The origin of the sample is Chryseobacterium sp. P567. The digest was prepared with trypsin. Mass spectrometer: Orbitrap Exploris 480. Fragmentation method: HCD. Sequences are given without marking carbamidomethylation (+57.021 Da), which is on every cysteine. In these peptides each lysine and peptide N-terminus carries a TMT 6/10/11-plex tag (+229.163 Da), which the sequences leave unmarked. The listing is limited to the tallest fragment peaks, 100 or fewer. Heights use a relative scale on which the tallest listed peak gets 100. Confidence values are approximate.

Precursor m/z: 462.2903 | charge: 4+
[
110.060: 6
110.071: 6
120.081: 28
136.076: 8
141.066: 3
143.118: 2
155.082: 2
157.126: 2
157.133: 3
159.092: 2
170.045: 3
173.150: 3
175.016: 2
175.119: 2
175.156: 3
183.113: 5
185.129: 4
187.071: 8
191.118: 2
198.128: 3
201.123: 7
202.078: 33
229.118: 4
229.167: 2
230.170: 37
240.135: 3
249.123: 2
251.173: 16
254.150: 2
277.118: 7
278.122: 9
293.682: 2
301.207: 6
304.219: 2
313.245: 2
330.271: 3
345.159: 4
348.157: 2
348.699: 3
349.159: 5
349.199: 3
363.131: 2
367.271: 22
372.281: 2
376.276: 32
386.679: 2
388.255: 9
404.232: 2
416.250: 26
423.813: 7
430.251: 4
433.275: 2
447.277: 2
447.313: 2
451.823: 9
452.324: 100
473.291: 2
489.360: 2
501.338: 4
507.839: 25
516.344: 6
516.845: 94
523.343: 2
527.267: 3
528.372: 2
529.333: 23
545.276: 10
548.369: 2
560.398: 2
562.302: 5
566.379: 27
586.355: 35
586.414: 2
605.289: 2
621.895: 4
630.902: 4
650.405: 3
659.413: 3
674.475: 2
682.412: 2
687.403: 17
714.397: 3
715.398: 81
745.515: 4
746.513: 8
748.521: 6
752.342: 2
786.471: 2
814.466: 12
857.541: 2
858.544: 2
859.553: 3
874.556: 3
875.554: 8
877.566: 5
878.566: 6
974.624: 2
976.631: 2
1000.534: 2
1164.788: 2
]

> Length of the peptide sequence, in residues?
It has 10 residues.

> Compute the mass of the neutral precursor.
The neutral mass is 1845.132 Da, from (m/z − 1.00728) × 4.

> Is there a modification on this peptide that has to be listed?
None.

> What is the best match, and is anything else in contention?
WIGEVEGLKK
Certainty: 99%

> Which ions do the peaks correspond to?
y4(2+) 452.324 | y5(2+) 516.845 | b4 715.398 | tag ion 230.170 | b3 586.355 | y1 376.276 | y6(2+) 566.379 | b1 416.250 | y5-H2O(2+) 507.839 | b2 529.333 | y2(2+) 367.271 | a4 687.403 | b5 814.466 | a1 388.255 | int. GE 187.071 | int. EV-CO 201.123 | y3(2+) 423.813 | y7-H2O(2+) 621.895 | a2 501.338 | int. EV 229.118 | y7(2+) 630.902 | y8(2+) 659.413 | y8-H2O(2+) 650.405 | b7 1000.534 | imm. W 159.092 | int. GLK 528.372 | a5 786.471

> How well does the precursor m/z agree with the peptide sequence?
The error is -0.6 ppm relative to the theoretical m/z of 462.2906.

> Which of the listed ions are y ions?
y1, y2, y3, y4, y5, y6, y7 and y8.

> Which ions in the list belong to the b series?
b1, b2, b3, b4, b5 and b7.

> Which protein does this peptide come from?
Dipeptidyl-peptidase (AOB46_19800, A0A0N0ZTA2, Chryseobacterium indologenes), residues 330 to 339 (shared; other genes: 5).